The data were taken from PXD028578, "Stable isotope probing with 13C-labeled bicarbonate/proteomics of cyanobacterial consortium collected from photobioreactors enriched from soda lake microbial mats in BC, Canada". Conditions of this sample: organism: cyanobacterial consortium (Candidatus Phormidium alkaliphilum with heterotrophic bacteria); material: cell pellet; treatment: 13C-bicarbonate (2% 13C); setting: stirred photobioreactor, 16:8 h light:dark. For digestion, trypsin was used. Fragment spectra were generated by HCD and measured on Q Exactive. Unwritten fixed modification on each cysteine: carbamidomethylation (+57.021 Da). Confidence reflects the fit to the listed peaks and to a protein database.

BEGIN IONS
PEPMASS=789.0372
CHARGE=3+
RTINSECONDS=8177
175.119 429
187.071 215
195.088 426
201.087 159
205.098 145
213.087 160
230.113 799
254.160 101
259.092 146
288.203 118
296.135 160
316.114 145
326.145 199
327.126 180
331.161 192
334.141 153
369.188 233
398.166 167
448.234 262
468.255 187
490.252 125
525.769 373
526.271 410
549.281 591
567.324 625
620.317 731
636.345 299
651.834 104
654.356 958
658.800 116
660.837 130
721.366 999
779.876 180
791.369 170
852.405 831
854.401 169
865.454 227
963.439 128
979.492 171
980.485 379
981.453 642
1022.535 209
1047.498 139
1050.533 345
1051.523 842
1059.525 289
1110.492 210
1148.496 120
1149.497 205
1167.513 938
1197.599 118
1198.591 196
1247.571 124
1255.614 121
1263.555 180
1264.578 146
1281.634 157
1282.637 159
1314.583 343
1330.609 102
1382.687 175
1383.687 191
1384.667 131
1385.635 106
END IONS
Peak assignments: y1 = 175.119 | GE internal = 187.071 | FG internal = 205.098 | PD internal = 213.087 | b2 = 254.160 | EE internal = 259.092 | y2 = 288.203 | GEE internal = 316.114 | PGGN internal = 326.145 | FGE internal = 334.141 | b3 = 369.188 | y3 = 448.234 | b4 = 468.255 | b10^2+ = 490.252 | b11^2+ = 525.769 | b11^2+ M+1 = 526.271 | y4 = 549.281 | b5 = 567.324 | y5 = 620.317 | b6-H2O = 636.345 | b6 = 654.356 | y6 = 721.366 | y7 = 852.405 | b9 = 865.454 | y8-H2O = 963.439 | b10 = 979.492 | y8 = 981.453 | a11 = 1022.535 | b11 = 1050.533 | y9 = 1110.492 | y10-H2O = 1149.497 | y10 = 1167.513 | b12 = 1197.599 | y11 = 1314.583
Best match: RPDVVSPGGNAFGEEMTATCLR via the M+1 peak
P(correct): 45%
Next best: RPDVVSPGGN(deam)AFGEEMTATCLR (40%)
Either deamidation, or the instrument picked a heavier isotope.